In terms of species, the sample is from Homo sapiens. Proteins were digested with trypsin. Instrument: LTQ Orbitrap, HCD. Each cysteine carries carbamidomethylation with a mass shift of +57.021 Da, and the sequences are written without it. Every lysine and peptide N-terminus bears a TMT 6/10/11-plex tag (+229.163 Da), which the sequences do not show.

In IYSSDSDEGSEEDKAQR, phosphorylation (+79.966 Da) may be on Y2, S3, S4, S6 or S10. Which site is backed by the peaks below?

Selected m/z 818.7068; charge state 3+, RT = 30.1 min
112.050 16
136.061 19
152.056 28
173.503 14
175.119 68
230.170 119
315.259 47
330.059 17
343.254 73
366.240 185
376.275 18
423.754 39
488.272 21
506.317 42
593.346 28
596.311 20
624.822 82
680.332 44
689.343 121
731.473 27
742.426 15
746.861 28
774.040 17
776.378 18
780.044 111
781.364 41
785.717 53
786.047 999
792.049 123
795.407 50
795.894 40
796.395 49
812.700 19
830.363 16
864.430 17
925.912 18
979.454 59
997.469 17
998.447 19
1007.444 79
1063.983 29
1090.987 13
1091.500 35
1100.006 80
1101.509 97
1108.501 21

The site of modification is S6; the peptide is IYSSDS(+79.97)DEGSEEDKAQR. The site that agrees with b5 at 795.407 and y12²⁺ at 830.363 is S6 and not S4. Fits S6, not S3: b3 at 593.346, b5 at 795.407 and y12²⁺ at 830.363. The ions b2 at 506.317, b3 at 593.346 and b5 at 795.407 fit S6 and not Y2.

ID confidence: 99%
What each peak is:
175.119 y1
731.473 y4
366.240 y4²⁺
423.754 y5²⁺
488.272 y6²⁺
596.311 y8²⁺
624.822 y9²⁺
689.343 y10²⁺
746.861 y11²⁺
830.363 y12²⁺
343.254 b1
506.317 b2
593.346 b3
795.407 b5
680.332 y10-H2O²⁺
781.364 y12-H3PO4²⁺
925.912 y15-H3PO4²⁺
1007.444 y16-H3PO4²⁺
864.430 b6-H3PO4
979.454 b7-H3PO4
1108.501 b8-H3PO4
315.259 a1
786.047 prec-H3PO4³⁺
812.700 prec-H2O³⁺
230.170 tag ion